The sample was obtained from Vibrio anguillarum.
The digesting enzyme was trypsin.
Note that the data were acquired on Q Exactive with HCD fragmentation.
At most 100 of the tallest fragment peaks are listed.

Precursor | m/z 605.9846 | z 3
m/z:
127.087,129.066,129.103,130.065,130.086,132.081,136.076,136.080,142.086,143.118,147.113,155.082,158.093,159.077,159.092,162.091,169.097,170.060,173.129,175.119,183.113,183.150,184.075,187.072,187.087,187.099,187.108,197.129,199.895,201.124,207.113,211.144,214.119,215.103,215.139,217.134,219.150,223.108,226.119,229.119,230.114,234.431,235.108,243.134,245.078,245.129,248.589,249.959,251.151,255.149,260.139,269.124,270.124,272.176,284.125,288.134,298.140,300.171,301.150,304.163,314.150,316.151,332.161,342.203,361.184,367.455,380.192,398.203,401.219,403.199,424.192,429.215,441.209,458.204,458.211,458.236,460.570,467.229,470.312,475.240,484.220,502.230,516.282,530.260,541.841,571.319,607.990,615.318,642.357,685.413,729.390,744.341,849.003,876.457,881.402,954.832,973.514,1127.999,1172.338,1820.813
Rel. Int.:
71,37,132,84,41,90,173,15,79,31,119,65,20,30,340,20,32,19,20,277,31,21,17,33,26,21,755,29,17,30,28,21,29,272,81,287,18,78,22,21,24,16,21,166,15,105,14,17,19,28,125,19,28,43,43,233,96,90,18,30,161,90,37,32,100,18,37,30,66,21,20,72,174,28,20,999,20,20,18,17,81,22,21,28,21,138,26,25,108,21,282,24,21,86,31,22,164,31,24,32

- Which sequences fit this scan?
  1) DVTWLEVPFSALPGER | very high

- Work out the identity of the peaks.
  127.087 int. PG-CO, 155.082 int. PG, 158.093 y1-NH3, 159.077 int. SA, 159.092 imm(W), 173.129 int. VT-CO, 175.119 y1, 183.113 int. VT-H2O, 183.150 int. LP-CO, 187.072 int. GE, 187.108 a2, 197.129 int. VP, 201.124 int. VT, 207.113 int. FS-CO, 211.144 int. LP, 215.103 b2, 215.139 int. LE-CO, 217.134 int. PF-CO, 229.119 int. EV, 235.108 int. FS, 243.134 int. LE, 245.129 int. PF, 260.139 int. TW-CO, 270.124 int. TW-H2O, 272.176 int. WL-CO, 284.125 int. PGE, 288.134 int. TW, 298.140 b3-H2O, 300.171 int. WL, 304.163 y2, 314.150 int. PFS-H2O, 316.151 b3, 332.161 int. PFS, 342.203 int. LEV, 361.184 y3, 401.219 int. TWL, 403.199 int. PFSA, 429.215 int. WLE, 441.209 y4-NH3, 458.236 y4, 484.220 b4-H2O, 502.230 b4, 516.282 int. PFSAL, 530.260 int. TWLE, 571.319 y5, 615.318 b5, 642.357 y6, 729.390 y7, 876.457 y8, 973.514 y9

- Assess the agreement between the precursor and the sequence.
  Taking 605.9807 as the calculated m/z, the error equals +6.4 ppm.

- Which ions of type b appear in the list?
  b2, b3, b4 and b5.

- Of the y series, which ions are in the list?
  y1, y2, y3, y4, y5, y6, y7, y8 and y9.